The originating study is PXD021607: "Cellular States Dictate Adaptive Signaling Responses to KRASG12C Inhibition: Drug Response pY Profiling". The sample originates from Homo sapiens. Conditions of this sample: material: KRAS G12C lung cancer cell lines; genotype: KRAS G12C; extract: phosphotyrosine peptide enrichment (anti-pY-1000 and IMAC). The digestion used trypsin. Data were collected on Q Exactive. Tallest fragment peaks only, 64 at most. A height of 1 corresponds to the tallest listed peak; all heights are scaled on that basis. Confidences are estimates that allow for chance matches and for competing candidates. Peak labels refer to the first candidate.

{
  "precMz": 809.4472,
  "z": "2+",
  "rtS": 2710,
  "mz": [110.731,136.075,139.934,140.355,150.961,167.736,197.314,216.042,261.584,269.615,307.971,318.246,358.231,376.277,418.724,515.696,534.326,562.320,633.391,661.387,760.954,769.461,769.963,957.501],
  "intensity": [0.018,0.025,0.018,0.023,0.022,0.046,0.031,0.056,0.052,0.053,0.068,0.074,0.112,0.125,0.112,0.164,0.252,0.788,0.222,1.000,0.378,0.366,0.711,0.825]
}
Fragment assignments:
376.277 y1+ +K[TMT6plex]
957.501 y6+
358.231 b1+ +[TMT6plex]-Q
562.320 b3+ +GF
661.387 b4+ +V
534.326 a3+
633.391 a4+
136.075 immonium Y
216.042 immonium Y(ph)
Candidates:
* [TMT6plex]-QGFVPAAY[Phospho]VK[TMT6plex], probability 90%
PTMs: a TMT 6/10/11-plex tag on the N-terminus, phosphorylation on Y8 and a TMT 6/10/11-plex tag on K10
Calculated mass: 1616.8733 Da
Mass error: +4.0 ppm
Source protein: Spectrin alpha chain, non-erythrocytic 1 (SPTAN1, Q13813)
Residues: 1013-1022
Organism: Homo sapiens
Observed mass: 1616.880 Da